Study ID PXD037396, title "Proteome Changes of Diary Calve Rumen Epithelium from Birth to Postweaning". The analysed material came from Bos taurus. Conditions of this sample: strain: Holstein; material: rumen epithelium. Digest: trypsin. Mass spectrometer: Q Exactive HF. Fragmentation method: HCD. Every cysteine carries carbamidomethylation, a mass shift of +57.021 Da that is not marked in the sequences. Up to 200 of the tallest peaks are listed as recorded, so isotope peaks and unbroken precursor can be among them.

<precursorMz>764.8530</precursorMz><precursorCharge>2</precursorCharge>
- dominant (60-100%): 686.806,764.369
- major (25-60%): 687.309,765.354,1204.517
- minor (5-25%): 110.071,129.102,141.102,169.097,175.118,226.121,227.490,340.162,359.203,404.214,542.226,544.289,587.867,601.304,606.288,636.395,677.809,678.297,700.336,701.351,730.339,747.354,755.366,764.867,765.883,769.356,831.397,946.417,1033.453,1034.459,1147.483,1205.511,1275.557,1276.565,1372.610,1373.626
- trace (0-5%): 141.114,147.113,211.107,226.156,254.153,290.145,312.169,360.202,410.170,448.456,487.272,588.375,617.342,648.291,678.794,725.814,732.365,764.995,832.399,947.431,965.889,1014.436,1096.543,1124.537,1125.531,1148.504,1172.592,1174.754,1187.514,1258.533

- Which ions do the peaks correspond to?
  686.806 = y14++ | 1204.517 = y12+ | 687.309 = y14++ isotope | 1033.453 = y10+ | 1275.557 = y13+ | 359.203 = y3+ | 169.097 = int(PA) | 831.397 = y8+ | 601.304 = y6+ | 1205.511 = y12+ isotope | 678.297 = y14-NH3++ | 946.417 = y9+ | 141.102 = int(PA-CO) | 175.118 = y1+ | 1147.483 = y11+ | 730.339 = y7+ | 129.102 = a2+ | 340.162 = int(PAGN) | 1372.610 = y14+ | 677.809 = y14-H2O++ | 1276.565 = y13+ isotope | 544.289 = y5+ | 1034.459 = y10+ isotope | 832.399 = y8+ isotope | 678.794 = y14-NH3++ isotope | 254.153 = b3+ | 360.202 = y3+ isotope | 1258.533 = y13-NH3+ | 226.156 = a3+

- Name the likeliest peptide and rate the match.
  GVPAGNSDTEGGQPSR
Match confidence: 0.99
Not ruled out: nothing close

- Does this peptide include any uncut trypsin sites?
  None.

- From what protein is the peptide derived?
  Apoptotic chromatin condensation inducer 1 (ACIN1, A0ABI0NNR2), residues 825 to 840.